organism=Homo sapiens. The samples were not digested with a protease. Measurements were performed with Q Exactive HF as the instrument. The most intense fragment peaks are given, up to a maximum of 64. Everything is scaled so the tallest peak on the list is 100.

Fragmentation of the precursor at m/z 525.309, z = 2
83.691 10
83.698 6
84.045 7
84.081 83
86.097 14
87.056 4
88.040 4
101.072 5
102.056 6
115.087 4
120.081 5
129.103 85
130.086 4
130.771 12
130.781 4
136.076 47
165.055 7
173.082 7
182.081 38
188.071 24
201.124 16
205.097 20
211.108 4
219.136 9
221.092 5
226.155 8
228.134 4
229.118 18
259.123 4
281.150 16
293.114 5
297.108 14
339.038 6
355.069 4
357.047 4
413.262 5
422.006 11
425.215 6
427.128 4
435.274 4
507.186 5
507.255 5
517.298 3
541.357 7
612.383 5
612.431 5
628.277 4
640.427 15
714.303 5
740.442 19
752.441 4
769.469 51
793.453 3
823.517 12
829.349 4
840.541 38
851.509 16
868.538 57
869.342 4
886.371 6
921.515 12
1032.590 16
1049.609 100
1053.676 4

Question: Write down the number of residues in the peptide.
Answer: 8 amino acid residues.

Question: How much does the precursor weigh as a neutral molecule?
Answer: 1048.603 Da, i.e. (m/z − 1.00728) × 2.

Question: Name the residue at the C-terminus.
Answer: The residue is tyrosine (Y).

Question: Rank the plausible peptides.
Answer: KQRKVEVY 99%

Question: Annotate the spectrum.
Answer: 84.045 immonium E-H2O; 84.081 immonium K-NH3; 101.072 immonium Q; 102.056 immonium E; 136.076 immonium Y; 182.081 y1; 281.150 y2; 413.262 b3; 541.357 b4; 612.431 a5; 640.427 b5; 752.441 b6-NH3; 769.469 b6; 793.453 y6; 840.541 a7; 851.509 b7-NH3; 868.538 b7; 921.515 y7; 1049.609 parent